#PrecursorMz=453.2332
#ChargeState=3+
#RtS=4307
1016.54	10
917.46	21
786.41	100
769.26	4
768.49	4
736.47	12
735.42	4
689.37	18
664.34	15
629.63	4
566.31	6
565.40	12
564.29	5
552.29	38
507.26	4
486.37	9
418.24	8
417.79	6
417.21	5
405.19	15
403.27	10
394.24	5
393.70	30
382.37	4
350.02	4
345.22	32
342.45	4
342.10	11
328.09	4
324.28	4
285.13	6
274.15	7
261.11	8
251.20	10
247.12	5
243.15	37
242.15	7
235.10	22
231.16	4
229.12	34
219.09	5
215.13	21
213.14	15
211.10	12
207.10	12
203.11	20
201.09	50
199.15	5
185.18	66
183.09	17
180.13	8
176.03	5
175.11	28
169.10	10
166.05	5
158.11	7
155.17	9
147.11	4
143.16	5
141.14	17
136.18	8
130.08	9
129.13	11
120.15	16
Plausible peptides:
1) VLEVMPHFTER | 0.99
Formula: C61H96N16O17S
Calculated monoisotopic mass: 1356.6860 Da
Error: -6.1 ppm
Explained intensity: 48%
Bonds covered: 8 of 10
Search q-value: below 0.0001
Organism: Prymnesium parvum
Peaks accounted for:
- y1, 175.11
- y3, 405.19
- y3^2, 203.11
- y4, 552.29
- y5, 689.37
- y5^2, 345.22
- y6, 786.41
- y6^2, 393.70
- y7, 917.46
- y8, 1016.54
- b2, 213.14
- b3, 342.10
- y1-NH3, 158.11
- y9-H2O^2, 564.29
- b3-H2O, 324.28
- a2, 185.18
- immonium F, 120.15

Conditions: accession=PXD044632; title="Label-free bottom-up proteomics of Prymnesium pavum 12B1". The specimen is from Prymnesium parvum. Sample details: strain: 12B1; material: lyophilized cell pellet; extract: tryptic peptides (urea/SDS lysate). Proteins were proteolysed with trypsin. Data were collected with HCD fragmentation on Orbitrap Fusion. Fragment m/z values are accurate only to about 0.5.